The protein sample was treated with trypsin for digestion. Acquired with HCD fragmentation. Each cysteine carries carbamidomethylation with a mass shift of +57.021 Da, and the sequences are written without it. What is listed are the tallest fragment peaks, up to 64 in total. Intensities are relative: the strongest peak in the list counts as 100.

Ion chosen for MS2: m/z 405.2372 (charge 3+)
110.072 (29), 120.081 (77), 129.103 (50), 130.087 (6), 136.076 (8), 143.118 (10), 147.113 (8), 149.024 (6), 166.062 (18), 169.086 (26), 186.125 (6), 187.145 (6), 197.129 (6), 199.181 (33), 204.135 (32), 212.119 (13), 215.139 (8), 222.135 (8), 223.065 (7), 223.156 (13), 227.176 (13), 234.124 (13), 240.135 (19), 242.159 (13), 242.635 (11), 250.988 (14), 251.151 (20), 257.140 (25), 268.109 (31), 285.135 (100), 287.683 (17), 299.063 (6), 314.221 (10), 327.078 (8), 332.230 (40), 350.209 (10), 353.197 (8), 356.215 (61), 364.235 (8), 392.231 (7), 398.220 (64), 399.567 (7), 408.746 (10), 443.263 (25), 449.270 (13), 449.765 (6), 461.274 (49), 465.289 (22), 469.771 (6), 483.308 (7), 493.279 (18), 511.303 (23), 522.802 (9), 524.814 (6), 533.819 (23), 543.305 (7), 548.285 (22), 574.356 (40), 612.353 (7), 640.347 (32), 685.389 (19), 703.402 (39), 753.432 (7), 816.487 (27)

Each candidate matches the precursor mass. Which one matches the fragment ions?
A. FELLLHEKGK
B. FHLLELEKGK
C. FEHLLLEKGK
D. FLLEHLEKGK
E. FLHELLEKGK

(B)
Ion types: b and y; matched: 7 for A, 16 for B, 9 for C, 10 for D and 12 for E.

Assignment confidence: 99%
Peak identities:
immonium H: 110.072
immonium F: 120.081
y1-H2O: 129.103
y1-NH3: 130.087
y1: 147.113
y2-H2O: 186.125
int(LL-CO): 199.181
y2: 204.135
y4-H2O++: 222.135
int(HL-CO): 223.156
int(LL): 227.176
int(HL): 251.151
a2: 257.140
b2: 285.135
y5++: 287.683
y3-H2O: 314.221
y3: 332.230
y9+++: 356.215
int(HLL): 364.235
b3: 398.220
y7++: 408.746
y4-H2O: 443.263
y4: 461.274
y8++: 465.289
a4: 483.308
int(HLLE): 493.279
b4: 511.303
y9-H2O++: 524.814
y9++: 533.819
y5: 574.356
a5: 612.353
b5: 640.347
y6-H2O: 685.389
y6: 703.402
b6: 753.432
y7: 816.487